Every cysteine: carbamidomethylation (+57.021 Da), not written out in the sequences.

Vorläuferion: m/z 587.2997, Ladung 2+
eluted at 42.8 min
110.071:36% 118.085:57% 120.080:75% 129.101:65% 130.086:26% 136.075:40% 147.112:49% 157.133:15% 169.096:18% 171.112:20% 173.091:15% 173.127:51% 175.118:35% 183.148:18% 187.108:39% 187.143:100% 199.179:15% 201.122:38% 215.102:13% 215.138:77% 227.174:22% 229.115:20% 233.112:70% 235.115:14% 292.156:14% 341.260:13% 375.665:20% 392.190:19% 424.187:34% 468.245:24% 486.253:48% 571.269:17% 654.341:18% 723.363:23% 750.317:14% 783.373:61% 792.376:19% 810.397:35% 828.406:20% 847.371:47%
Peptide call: TPSLSPASSLDV (confidence 90%)
Calculated mass: 1172.5925 Da
Error: -6.5 ppm
Explained intensity: 25%
Bonds covered: 5 of 11
Residues whose order the peaks leave open: T1-S5, P6-A7
Labelled peaks:
110.071:36%[?] 118.085:57%[y1] 120.080:75%[?] 129.101:65%[?] 130.086:26%[?] 136.075:40%[?] 147.112:49%[?] 157.133:15%[?] 169.096:18%[?] 171.112:20%[a2] 173.091:15%[?] 173.127:51%[?] 175.118:35%[?] 183.148:18%[?] 187.108:39%[?] 187.143:100%[?] 199.179:15%[?] 201.122:38%[?] 215.102:13%[y2-H2O] 215.138:77%[?] 227.174:22%[?] 229.115:20%[?] 233.112:70%[y2] 235.115:14%[?] 292.156:14%[?] 341.260:13%[?] 375.665:20%[?] 392.190:19%[?] 424.187:34%[?] 468.245:24%[b5-H2O] 486.253:48%[b5] 571.269:17%[int(PASSLD)] 654.341:18%[b7] 723.363:23%[b8-H2O] 750.317:14%[?] 783.373:61%[?] 792.376:19%[?] 810.397:35%[b9-H2O] 828.406:20%[b9] 847.371:47%[?]

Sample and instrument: The material is from Homo sapiens. Experimental condition: strain: A549; material: cell lysate immunoprecipitate; extract: anti-FLAG immunoprecipitation. Proteolysis was carried out with trypsin. Data were collected with HCD fragmentation on Orbitrap Exploris 480.